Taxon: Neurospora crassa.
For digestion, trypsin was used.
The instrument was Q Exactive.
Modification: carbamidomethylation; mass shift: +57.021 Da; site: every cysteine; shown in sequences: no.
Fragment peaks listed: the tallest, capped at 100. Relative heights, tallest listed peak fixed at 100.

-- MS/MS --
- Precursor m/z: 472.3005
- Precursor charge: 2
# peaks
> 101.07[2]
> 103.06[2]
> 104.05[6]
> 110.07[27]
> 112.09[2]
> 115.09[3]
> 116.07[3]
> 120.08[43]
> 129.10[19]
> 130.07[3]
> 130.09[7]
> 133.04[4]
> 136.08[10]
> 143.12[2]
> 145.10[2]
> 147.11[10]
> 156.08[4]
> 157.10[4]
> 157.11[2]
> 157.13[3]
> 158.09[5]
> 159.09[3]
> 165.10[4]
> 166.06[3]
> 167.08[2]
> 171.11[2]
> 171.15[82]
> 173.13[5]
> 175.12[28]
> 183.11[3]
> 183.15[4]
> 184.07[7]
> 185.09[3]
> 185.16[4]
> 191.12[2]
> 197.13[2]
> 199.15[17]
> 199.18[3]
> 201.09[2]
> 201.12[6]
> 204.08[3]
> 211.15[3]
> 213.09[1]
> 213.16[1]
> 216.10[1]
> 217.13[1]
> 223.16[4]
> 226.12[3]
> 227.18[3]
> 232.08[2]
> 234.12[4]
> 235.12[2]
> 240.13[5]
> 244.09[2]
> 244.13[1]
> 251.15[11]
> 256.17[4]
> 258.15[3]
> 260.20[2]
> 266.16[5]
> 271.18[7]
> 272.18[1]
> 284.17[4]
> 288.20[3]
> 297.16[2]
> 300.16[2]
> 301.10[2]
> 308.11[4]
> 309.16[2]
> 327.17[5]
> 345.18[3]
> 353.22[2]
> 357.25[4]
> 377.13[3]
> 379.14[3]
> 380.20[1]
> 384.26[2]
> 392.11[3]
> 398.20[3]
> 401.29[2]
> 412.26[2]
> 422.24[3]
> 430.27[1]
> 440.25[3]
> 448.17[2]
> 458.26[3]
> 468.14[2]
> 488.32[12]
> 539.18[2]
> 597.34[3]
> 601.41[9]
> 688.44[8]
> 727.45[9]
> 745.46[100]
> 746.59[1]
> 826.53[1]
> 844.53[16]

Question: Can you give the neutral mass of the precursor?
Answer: Neutral mass = 2 × (m/z − 1.00728) = 942.586 Da.

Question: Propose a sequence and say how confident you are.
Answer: VVGSLSLLR (99%)

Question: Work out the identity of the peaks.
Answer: 175.12 -> y1; 288.20 -> y2; 401.29 -> y3; 488.32 -> y4; 601.41 -> y5; 688.44 -> y6; 745.46 -> y7; 844.53 -> y8; 199.15 -> b2; 256.17 -> b3; 157.11 -> y1-H2O; 158.09 -> y1-NH3; 271.18 -> y2-NH3; 384.26 -> y3-NH3; 727.45 -> y7-H2O; 171.15 -> a2; 129.10 -> int(VG-CO); 157.10 -> int(VG); 173.13 -> int(SL-CO); 183.11 -> int(SL-H2O); 199.18 -> int(LL-CO); 201.12 -> int(SL); 226.12 -> int(VGS-H2O); 227.18 -> int(LL); 240.13 -> int(GSL-H2O); 244.13 -> int(VGS); 258.15 -> int(GSL); 345.18 -> int(GSLS); 112.09 -> immonium R-NH3